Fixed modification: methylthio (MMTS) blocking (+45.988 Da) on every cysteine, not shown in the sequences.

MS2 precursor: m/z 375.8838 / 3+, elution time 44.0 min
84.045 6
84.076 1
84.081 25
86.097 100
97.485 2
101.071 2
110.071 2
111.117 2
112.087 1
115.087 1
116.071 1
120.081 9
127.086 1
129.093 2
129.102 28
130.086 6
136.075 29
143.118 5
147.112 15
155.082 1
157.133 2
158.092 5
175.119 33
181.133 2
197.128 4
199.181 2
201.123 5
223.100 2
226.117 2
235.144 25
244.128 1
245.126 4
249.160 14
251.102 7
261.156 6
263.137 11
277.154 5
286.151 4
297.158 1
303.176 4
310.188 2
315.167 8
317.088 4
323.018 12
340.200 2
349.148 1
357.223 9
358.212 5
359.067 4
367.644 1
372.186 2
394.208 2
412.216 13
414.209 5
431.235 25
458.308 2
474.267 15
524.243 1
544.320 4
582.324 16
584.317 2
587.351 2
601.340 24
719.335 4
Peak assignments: 175.119: y1 +R, 303.176: y2 +Q, 431.235: y3 +Q, 544.320: y4 +L, 601.340: y5 +G, 315.167: b3 +KGE, 412.216: b4 +P, 582.324: b6 +LG, 158.092: y1-NH3, 286.151: y2-NH3, 414.209: y3-NH3, 584.317: y5-NH3, 297.158: b3-H2O, 394.208: b4-H2O, 84.045: immonium E-H2O, 84.081: immonium K-NH3, 86.097: immonium L/I, 101.071: immonium Q, 112.087: immonium R-NH3
Candidates, best first:
* KGEPLGLQQR (99%)
Modified residues: none
Molecular formula: C48H84N16O15
Theoretical neutral mass: 1124.6302 Da
Mass error: -0.6 ppm
Cleavages seen: 7 of 9
Source protein: Protein SMY2 (SMY2, P32909)
Location: 490-499
Organism: Saccharomyces cerevisiae
Neutral mass: 1124.630 Da

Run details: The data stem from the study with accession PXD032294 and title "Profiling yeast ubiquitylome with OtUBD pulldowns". The specimen is from Saccharomyces cerevisiae. The sample: material: whole cell lysate, affinity pulldown eluate; medium: YPD; time: mid-exponential phase. The proteins underwent trypsin digestion. Instrument | Q Exactive.